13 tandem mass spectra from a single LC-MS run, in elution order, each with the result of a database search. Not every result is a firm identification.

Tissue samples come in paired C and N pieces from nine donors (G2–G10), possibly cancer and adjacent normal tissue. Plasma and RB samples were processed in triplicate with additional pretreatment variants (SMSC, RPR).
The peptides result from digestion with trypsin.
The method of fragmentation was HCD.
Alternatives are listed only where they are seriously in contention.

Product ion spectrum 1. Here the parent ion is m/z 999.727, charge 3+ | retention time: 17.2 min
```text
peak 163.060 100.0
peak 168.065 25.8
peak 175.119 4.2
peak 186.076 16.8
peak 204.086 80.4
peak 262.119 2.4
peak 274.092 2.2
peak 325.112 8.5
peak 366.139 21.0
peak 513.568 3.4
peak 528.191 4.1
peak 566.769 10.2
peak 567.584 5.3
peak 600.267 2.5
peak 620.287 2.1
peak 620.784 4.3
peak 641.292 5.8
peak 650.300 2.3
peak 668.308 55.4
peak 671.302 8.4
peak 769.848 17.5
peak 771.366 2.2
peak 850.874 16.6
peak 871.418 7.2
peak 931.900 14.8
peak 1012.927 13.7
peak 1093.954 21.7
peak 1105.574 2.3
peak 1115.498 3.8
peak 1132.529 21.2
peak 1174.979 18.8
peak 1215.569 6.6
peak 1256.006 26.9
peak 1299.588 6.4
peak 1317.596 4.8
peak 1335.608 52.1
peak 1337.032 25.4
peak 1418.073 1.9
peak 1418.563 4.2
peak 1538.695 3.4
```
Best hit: NFTVAC[+57.0215]QHR, glycosylated (about 1865 Da of glycan, composition uncertain) [90%]
Peak assignments: y1 175.119 | y4 600.267 | y5 671.302 | y7 871.418 | b2 262.119 | HexNAc-2H2O oxonium 168.065 | HexNAc-H2O oxonium 186.076 | HexNAc oxonium 204.086 | HexHexNAc oxonium 366.139 | Y2³⁺ 513.568 | Hex2HexNAc oxonium 528.191 | Y0²⁺ 566.769 | Y3³⁺ 567.584 | Y1²⁺ 668.308 | Y2²⁺ 769.848 | Y3²⁺ 850.874 | Y4²⁺ 931.900 | Y5²⁺ 1012.927 | Y0 1132.529 | Y1 1335.608 | Y2 1538.695

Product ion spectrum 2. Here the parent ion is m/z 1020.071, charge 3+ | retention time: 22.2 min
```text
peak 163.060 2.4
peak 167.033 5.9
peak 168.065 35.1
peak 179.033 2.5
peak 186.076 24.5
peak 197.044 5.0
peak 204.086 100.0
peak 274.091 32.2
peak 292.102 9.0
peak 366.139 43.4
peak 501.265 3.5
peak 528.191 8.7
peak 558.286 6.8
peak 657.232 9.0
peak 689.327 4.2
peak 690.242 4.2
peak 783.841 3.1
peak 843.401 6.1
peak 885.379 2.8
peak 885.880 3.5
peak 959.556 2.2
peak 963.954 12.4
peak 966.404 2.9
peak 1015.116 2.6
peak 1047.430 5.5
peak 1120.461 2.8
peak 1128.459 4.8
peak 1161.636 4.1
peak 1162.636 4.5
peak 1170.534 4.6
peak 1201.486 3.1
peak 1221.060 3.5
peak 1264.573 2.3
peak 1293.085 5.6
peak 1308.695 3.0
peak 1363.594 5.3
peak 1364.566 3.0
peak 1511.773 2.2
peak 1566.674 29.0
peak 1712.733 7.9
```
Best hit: DVN[+1694.6027]C[+57.0215]SVMGPQEK [90%]
Theoretical neutral mass: 3057.1935 Da
Share of listed intensity explained: 81%
Bonds covered: 3 of 11
Peak assignments: y4 501.265 | y5 558.286 | y6 689.327 | HexNAc-2H2O oxonium 168.065 | HexNAc-H2O oxonium 186.076 | HexNAc oxonium 204.086 | NeuAc-H2O oxonium 274.091 | NeuAc oxonium 292.102 | HexHexNAc oxonium 366.139 | Hex2HexNAc oxonium 528.191 | HexHexNAcNeuAc oxonium 657.232 | Y1²⁺ 783.841 | Y2²⁺ 885.379 | Y3²⁺ 966.404 | Y4²⁺ 1047.430 | Y5²⁺ 1128.459 | Y0 1363.594 | Y1 1566.674 | Y1+Fuc 1712.733 | Y2²⁺ iso1 885.880

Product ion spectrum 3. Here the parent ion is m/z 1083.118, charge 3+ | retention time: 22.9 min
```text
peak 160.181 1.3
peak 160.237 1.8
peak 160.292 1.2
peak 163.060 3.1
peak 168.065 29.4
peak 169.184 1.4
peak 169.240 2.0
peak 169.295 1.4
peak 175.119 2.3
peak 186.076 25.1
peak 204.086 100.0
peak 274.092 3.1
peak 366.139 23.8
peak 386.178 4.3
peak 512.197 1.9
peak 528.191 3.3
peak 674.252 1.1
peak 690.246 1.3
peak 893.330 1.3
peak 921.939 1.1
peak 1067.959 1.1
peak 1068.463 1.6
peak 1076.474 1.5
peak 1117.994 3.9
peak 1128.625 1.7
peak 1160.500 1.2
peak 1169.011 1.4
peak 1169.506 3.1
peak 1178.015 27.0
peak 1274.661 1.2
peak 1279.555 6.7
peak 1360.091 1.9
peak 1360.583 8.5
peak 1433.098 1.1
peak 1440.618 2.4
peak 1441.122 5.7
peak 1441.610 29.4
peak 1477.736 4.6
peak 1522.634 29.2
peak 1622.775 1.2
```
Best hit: no peptide assigned

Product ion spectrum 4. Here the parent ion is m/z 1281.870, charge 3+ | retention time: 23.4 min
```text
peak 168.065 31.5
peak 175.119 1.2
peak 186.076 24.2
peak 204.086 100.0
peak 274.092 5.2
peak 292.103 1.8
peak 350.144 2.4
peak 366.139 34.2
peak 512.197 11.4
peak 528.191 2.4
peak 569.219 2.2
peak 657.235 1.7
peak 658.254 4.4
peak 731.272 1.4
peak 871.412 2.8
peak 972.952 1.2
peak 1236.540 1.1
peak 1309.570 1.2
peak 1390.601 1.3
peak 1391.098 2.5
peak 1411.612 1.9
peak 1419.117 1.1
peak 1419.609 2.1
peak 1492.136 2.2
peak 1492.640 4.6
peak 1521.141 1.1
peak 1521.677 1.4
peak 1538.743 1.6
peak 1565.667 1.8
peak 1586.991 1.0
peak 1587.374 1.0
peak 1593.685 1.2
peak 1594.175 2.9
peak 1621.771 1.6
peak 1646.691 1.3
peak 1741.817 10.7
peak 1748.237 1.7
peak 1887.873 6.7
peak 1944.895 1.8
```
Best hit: no peptide assigned

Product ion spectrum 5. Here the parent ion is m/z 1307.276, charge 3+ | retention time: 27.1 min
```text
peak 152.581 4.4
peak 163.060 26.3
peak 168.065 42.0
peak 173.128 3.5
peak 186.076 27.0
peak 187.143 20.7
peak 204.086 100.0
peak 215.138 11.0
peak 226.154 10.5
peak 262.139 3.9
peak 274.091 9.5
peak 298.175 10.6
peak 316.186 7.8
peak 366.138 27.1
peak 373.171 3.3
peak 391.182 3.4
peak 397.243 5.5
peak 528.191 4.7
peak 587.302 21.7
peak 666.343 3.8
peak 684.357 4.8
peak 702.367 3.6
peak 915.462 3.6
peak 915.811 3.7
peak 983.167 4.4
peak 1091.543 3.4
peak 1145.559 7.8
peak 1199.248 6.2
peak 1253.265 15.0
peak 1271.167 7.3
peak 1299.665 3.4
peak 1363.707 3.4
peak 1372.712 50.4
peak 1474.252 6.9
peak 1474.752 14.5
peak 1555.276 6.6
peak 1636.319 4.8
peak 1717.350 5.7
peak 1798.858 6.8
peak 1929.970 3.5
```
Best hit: TITVSAELPKPSISSN[+1378.4757]NSKPVEDK [90%]
Theoretical neutral mass: 3918.8091 Da
Share of listed intensity explained: 78%
Bonds covered: 6 of 23
Peak assignments: y2 262.139 | y3 391.182 | y5 587.302 | b2 215.138 | b3 316.186 | b7 702.367 | y3-H2O 373.171 | b3-H2O 298.175 | b4-H2O 397.243 | b7-H2O 684.357 | a2 187.143 | HexNAc-2H2O oxonium 168.065 | HexNAc-H2O oxonium 186.076 | HexNAc oxonium 204.086 | HexHexNAc oxonium 366.138 | Hex2HexNAc oxonium 528.191 | Y2³⁺ 983.167 | Y0²⁺ 1271.167 | Y1²⁺ 1372.712 | Y2²⁺ 1474.252 | Y3²⁺ 1555.276 | internal PK 226.154 | Y2²⁺ iso1 1474.752

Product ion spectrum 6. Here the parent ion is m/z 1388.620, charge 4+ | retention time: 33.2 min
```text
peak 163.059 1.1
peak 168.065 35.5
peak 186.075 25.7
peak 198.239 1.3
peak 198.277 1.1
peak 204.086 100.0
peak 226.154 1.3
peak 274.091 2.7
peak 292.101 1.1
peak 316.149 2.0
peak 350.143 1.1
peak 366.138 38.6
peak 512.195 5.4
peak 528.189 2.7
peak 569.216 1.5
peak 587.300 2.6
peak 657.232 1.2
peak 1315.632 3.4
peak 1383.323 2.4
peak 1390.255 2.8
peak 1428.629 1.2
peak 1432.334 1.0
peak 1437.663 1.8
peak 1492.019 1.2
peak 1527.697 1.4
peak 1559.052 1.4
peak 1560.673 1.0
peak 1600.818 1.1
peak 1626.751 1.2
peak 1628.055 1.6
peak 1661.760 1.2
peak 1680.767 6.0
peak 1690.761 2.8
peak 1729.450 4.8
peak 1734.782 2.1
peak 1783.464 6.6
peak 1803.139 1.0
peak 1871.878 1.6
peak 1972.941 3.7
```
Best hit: not identified

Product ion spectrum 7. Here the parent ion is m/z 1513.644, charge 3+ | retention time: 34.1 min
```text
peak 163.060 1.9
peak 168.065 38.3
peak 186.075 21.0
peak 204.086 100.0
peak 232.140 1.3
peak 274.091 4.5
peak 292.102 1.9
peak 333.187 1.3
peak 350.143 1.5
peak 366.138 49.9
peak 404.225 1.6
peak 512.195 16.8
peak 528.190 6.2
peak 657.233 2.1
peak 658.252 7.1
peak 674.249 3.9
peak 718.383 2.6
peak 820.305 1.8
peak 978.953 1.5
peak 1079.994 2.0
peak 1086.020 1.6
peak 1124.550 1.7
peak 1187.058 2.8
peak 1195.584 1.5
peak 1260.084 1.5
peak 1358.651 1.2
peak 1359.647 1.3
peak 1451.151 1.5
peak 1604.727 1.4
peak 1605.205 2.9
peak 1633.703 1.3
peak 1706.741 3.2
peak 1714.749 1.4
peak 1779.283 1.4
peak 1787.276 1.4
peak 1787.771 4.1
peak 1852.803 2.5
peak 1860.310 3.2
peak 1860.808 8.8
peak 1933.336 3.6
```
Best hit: ITPNNNGTYAC[+57.0215]FVSNLATGR carrying about 2368 Da of N-glycan of unsettled composition, taking the precursor as the M+1 isotope peak [90%]
Peak assignments: y2 232.140 | y3 333.187 | y4 404.225 | y7 718.383 | y10 1124.550 | y11 1195.584 | y12 1358.651 | HexNAc-2H2O oxonium 168.065 | HexNAc-H2O oxonium 186.075 | HexNAc oxonium 204.086 | NeuAc-H2O oxonium 274.091 | NeuAc oxonium 292.102 | HexHexNAc oxonium 366.138 | HexHexNAcFuc oxonium 512.195 | Hex2HexNAc oxonium 528.190 | HexHexNAcNeuAc oxonium 657.233 | Y1²⁺ 1187.058 | Y1+Fuc²⁺ 1260.084 | y12 iso1 1359.647

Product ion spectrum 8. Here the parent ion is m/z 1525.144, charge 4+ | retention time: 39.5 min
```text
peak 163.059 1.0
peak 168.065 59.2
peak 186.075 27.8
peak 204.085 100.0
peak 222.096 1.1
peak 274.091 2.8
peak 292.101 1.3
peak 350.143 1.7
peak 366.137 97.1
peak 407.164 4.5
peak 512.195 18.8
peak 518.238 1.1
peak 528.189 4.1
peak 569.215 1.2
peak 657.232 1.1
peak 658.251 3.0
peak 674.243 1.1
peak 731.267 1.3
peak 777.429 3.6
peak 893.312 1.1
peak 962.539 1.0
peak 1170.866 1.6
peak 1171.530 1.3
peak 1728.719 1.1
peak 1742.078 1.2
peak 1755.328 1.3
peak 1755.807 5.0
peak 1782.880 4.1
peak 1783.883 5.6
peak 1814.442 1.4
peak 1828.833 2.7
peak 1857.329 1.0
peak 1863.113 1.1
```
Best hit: unassigned

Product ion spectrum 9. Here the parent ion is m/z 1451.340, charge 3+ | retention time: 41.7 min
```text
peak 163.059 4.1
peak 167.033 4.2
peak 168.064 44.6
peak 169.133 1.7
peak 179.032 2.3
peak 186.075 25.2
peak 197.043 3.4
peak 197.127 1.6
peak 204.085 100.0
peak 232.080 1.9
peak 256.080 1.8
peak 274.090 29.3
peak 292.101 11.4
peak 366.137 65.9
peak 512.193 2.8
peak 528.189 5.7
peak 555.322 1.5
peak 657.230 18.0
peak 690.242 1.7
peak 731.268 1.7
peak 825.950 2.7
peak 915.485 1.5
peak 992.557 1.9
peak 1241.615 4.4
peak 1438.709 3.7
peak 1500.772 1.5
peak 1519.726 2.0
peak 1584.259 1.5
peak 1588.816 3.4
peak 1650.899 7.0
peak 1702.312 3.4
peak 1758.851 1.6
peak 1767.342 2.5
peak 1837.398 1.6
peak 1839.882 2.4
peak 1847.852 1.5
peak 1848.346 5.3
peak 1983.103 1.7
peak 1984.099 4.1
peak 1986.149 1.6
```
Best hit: unknown

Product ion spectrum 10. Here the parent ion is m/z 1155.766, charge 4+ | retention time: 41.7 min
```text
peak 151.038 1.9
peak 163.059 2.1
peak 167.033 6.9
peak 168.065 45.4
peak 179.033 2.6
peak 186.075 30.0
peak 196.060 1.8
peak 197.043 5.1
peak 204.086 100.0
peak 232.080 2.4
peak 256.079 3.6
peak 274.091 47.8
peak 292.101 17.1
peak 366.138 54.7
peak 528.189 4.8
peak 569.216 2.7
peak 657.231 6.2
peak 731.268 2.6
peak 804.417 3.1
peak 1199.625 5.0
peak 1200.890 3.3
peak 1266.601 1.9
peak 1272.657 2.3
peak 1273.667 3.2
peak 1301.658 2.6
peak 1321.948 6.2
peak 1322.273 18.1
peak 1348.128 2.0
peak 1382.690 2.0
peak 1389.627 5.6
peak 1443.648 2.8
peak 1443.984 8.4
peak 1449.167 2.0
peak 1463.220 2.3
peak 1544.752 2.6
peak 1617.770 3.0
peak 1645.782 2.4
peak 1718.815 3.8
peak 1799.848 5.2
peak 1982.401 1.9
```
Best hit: none found

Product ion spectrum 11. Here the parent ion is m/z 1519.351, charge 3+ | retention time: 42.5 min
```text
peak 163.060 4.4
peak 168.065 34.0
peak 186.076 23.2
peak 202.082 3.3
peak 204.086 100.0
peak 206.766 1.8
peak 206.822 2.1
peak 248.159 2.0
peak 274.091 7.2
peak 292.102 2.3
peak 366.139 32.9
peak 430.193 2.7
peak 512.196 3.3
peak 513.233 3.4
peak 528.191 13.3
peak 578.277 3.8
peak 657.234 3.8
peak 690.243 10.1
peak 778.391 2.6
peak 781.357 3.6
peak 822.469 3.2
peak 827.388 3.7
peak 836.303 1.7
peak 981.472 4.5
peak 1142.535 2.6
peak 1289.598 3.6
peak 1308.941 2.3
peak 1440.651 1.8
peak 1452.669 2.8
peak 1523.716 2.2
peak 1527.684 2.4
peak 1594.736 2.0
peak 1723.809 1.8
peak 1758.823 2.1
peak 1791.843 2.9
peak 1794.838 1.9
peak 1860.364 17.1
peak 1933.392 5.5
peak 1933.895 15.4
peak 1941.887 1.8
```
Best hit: SNLDPSNVDSLFYAAQASQALSGC[+57.0215]EISISNETK plus an N-glycan near 1038 Da; its composition is open, taking the precursor as the M+1 isotope peak [90%]
Peak assignments: y2 248.159 | y5 578.277 | y7 778.391 | y16 1723.809 | y17 1794.838 | b2 202.082 | b4 430.193 | b8 827.388 | b11 1142.535 | b12 1289.598 | b13 1452.669 | b14 1523.716 | b15 1594.736 | HexNAc-2H2O oxonium 168.065 | HexNAc-H2O oxonium 186.076 | HexNAc oxonium 204.086 | HexHexNAc oxonium 366.139 | HexHexNAcFuc oxonium 512.196 | Hex2HexNAc oxonium 528.191 | Y0²⁺ 1758.823 | Y1²⁺ 1860.364 | Y1+Fuc²⁺ 1933.392 | internal PSNVD 513.233 | Y1+Fuc²⁺ iso1 1933.895

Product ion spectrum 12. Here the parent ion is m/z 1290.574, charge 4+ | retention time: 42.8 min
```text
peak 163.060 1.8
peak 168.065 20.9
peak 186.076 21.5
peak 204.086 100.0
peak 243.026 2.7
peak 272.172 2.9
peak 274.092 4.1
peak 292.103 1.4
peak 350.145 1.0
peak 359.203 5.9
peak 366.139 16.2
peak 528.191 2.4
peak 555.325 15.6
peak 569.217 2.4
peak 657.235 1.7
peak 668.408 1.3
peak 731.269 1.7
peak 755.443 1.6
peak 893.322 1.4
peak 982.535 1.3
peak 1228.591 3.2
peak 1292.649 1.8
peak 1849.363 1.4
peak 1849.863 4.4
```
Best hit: unknown

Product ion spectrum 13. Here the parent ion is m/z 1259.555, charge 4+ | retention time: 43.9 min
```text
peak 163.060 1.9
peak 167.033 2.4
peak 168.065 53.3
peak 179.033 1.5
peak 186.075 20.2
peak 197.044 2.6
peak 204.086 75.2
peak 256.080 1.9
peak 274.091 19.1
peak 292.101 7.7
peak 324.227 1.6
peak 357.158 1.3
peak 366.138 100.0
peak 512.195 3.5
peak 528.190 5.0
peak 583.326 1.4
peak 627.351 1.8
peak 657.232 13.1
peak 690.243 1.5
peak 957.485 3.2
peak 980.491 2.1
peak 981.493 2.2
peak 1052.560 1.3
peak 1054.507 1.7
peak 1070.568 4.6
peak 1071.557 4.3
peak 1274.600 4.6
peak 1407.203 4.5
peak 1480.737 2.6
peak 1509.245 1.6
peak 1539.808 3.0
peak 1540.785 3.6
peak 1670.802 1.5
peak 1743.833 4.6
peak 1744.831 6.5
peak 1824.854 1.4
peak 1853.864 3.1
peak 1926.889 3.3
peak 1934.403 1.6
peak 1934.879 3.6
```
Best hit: no peptide assigned